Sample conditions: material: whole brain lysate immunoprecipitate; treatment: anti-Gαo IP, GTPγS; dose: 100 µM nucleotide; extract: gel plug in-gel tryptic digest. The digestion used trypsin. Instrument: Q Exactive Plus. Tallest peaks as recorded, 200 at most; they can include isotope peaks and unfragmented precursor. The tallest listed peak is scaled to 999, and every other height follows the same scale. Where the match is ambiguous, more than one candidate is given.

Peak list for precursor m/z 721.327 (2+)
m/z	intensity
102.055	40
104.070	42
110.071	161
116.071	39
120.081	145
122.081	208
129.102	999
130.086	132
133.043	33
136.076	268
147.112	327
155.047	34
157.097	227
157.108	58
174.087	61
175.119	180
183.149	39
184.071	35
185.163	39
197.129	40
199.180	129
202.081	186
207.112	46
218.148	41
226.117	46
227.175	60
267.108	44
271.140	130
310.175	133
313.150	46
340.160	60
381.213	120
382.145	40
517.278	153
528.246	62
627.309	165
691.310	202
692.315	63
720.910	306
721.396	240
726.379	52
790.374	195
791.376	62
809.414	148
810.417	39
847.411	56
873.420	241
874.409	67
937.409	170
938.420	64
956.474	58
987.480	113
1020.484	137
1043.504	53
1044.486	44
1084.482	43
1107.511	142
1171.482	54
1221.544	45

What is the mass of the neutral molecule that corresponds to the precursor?
1440.639 Da, found by subtracting 1.00728 from the m/z and multiplying the difference by 2.

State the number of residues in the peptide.
12 amino acid residues.

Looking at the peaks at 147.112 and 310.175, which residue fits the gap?
A difference of 163.063 is observed; it matches tyrosine (Y), residue mass 163.063.

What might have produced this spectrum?
GVNSFM[+15.9949]VYM[+15.9949]AYK
How sure: very high, 99%

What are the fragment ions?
[(147.112, "y1"), (310.175, "y2"), (381.213, "y3"), (528.246, "y4"), (691.310, "y5"), (790.374, "y6"), (937.409, "y7"), (1084.482, "y8"), (157.097, "b2"), (271.140, "b3"), (130.086, "y1-NH3"), (627.309, "y5-CH4SO"), (726.379, "y6-CH4SO"), (873.420, "y7-CH4SO"), (1020.484, "y8-CH4SO"), (1107.511, "y9-CH4SO"), (340.160, "b4-H2O"), (129.102, "a2"), (174.087, "internal-NS-CO"), (184.071, "internal-NS-H2O"), (202.081, "internal-NS"), (382.145, "internal-SFM[+15.9949]"), (120.081, "imm(F)"), (136.076, "imm(Y)"), (692.315, "y5 iso1"), (791.376, "y6 iso1"), (938.420, "y7 iso1")]

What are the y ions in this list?
y1, y2, y3, y4, y5, y6, y7 and y8.

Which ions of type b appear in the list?
b2 and b3.

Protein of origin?
Dihydropyrimidinase-related protein 3 (Dpysl3, Q62188), residues 160 to 171.

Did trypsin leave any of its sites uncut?
No missed sites.